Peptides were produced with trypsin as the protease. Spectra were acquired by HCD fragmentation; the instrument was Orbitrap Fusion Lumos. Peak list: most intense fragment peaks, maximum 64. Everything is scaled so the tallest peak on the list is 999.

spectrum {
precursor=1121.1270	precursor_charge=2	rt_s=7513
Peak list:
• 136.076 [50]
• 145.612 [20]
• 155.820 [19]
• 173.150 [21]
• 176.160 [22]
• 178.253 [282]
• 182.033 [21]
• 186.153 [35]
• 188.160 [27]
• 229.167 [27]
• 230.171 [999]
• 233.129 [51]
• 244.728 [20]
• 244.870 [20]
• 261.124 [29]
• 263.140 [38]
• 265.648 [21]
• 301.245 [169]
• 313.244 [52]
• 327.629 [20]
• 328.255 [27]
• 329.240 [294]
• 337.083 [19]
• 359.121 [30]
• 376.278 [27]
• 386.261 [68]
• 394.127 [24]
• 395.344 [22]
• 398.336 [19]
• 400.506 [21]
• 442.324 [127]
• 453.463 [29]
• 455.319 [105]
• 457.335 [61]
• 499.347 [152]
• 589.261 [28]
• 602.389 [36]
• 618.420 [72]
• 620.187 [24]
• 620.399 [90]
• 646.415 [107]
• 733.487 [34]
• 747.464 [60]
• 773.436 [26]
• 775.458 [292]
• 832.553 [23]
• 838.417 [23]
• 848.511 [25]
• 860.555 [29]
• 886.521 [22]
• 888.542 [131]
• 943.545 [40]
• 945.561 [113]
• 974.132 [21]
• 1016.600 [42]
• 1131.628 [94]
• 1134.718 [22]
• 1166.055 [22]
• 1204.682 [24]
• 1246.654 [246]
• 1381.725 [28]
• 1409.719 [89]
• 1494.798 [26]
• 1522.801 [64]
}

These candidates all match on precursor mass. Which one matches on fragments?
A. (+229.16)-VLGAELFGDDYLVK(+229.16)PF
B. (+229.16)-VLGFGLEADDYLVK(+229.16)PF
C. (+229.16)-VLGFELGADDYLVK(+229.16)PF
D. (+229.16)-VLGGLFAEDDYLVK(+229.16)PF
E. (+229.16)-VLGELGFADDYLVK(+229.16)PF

(+229.16)-VLGFELGADDYLVK(+229.16)PF, choice C. Matched b and y ions per candidate: 11 for A, 13 for B, 15 for C, 11 for D and 12 for E.

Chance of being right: 90%
What each peak is:
m/z 230.171: tag ion
m/z 329.240: b1
m/z 775.458: b5
m/z 1246.654: b10
m/z 301.245: a1
m/z 499.347: b3
m/z 888.542: b6
m/z 442.324: b2
m/z 945.561: b7
m/z 646.415: b4
m/z 455.319: internal-K(+229.16)P
m/z 1131.628: b9
m/z 620.399: y3
m/z 1409.719: b11
m/z 618.420: a4
m/z 1522.801: b12
m/z 457.335: internal-VK(+229.16)
m/z 747.464: a5
m/z 136.076: Y immonium
m/z 1016.600: b8
m/z 263.140: y2
m/z 602.389: y3-H2O
m/z 733.487: internal-YLVK(+229.16)
m/z 359.121: internal-GADD
m/z 1381.725: a11
m/z 394.127: internal-DDY
m/z 832.553: y5